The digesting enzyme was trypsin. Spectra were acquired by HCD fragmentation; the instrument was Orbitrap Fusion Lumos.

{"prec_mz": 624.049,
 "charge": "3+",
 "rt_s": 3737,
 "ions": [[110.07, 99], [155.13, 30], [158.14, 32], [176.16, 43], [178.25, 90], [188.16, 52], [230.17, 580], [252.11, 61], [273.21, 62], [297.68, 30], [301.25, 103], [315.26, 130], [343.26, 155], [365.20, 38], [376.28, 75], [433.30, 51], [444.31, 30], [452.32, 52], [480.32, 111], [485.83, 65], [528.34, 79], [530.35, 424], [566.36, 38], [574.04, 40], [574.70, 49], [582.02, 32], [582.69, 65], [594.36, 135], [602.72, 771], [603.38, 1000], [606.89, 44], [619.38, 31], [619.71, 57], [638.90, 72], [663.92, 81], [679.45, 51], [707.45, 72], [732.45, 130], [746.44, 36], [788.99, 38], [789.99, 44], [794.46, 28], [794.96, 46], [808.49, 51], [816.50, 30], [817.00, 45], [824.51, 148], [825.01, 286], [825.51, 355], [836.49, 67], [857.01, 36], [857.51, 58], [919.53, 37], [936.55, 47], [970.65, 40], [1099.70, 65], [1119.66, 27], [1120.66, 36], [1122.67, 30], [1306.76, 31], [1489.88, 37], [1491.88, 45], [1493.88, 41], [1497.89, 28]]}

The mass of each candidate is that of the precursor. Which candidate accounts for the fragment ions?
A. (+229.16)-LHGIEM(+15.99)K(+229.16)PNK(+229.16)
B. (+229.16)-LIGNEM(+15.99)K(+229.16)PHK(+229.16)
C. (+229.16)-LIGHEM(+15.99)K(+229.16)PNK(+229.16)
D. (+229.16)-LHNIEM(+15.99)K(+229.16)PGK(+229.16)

Best fit: D

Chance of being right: 0.99
Fragment assignments: 602.72: p-CH4SO+++; 230.17: cleaved tag; 530.35: y3; 343.26: b1; 594.36: b3; 315.26: a1; 480.32: b2; 110.07: imm. H; 376.28: y1; 707.45: b4; 638.90: y7++; 836.49: b5; 1099.70: y6-CH4SO; 452.32: a2; 679.45: a4; 808.49: a5; 433.30: y2; 606.89: y7-CH4SO++; 970.65: y5-CH4SO; 566.36: a3; 365.20: int. HNI; 919.53: b6-CH4SO; 444.31: y4++; 297.68: b3++